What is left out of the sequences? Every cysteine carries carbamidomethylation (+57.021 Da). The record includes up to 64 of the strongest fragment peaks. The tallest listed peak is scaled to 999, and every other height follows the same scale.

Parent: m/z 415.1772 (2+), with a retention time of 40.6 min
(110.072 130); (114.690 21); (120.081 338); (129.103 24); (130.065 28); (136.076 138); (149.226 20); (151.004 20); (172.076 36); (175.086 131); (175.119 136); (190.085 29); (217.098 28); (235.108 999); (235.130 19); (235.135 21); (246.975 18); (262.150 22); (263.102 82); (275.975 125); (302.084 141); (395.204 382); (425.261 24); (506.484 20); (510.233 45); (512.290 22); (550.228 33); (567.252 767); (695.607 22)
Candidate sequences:
  DFGDGYR (probable)
Mods: none; Theoretical neutral mass: 828.3402 Da; Matched intensity: 76%; Measured neutral mass: 828.340 Da; Order not shown by the fragments: D1-F2, G5-Y6
Ions assigned:
(110.072 130) = unassigned; (114.690 21) = unassigned; (120.081 338) = imm F; (129.103 24) = unassigned; (130.065 28) = unassigned; (136.076 138) = imm Y; (149.226 20) = unassigned; (151.004 20) = unassigned; (172.076 36) = unassigned; (175.086 131) = unassigned; (175.119 136) = y1; (190.085 29) = unassigned; (217.098 28) = unassigned; (235.108 999) = a2; (235.130 19) = unassigned; (235.135 21) = unassigned; (246.975 18) = unassigned; (262.150 22) = unassigned; (263.102 82) = b2; (275.975 125) = unassigned; (302.084 141) = unassigned; (395.204 382) = y3; (425.261 24) = unassigned; (506.484 20) = unassigned; (510.233 45) = y4; (512.290 22) = unassigned; (550.228 33) = y5-NH3; (567.252 767) = y5; (695.607 22) = unassigned

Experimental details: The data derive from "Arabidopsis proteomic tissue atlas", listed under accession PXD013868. Sample organism: Arabidopsis thaliana. Tissues homogenized, trypsin digested; full proteome fractionated by hydrophilic strong anion exchange (24 fractions), phosphopeptides IMAC-enriched and basic RP fractionated; native SEC (Superose 6, 80 fractions); DDA on Q Exactive HF. Experimental condition: strain: Columbia-0; genotype: wild type. Digested with trypsin. Instrument used: Q Exactive HF. Fragmentation used: HCD.